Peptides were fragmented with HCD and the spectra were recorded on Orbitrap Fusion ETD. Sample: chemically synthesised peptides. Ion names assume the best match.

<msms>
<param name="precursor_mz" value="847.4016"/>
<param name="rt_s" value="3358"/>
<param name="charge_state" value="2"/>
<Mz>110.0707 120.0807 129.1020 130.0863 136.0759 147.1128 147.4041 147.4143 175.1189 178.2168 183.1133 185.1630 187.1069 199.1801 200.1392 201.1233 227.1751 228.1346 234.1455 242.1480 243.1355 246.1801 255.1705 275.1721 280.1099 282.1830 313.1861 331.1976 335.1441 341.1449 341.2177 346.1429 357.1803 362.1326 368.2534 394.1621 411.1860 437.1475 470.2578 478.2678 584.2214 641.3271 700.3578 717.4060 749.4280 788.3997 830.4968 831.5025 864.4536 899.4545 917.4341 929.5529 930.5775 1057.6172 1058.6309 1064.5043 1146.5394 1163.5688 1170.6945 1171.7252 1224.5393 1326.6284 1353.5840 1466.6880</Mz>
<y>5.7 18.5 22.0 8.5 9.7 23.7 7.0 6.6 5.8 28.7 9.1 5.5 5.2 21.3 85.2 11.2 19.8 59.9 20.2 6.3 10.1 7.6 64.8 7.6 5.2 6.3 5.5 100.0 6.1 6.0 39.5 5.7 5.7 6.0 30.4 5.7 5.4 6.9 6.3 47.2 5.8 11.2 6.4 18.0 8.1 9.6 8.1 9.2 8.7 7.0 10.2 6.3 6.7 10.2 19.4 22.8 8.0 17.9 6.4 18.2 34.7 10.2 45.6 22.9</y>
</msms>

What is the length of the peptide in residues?
The peptide has 13 residues.

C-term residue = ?
The residue is lysine (K).

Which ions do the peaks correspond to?
immonium F at 120.0807, y1-H2O at 129.1020, y1-NH3 at 130.0863, immonium Y at 136.0759, y1 at 147.1128, internal LL-CO at 199.1801, a2 at 200.1392, internal LL at 227.1751, b2 at 228.1346, y2 at 234.1455, internal LE at 243.1355, y3-H2O at 313.1861, y3 at 331.1976, b3 at 341.2177, internal EC[+57.0215]F at 437.1475, b4 at 470.2578, y4 at 478.2678, internal C[+57.0215]FEF at 584.2214, y5 at 641.3271, y6 at 788.3997, y7 at 917.4341, y8 at 1064.5043, y9 at 1224.5393, y10 at 1353.5840, y11 at 1466.6880

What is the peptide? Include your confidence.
{"NLLEC[+57.0215]FEFYFPSK": "99%"}

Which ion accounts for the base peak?
The identity of the m/z 331.1976 peak is y3: the last 3 residues (PSK), charge 1+.

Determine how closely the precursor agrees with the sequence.
The calculated m/z is 847.4002, so the error is +1.7 ppm.

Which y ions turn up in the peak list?
y1, y2, y3, y4, y5, y6, y7, y8, y9, y10 and y11.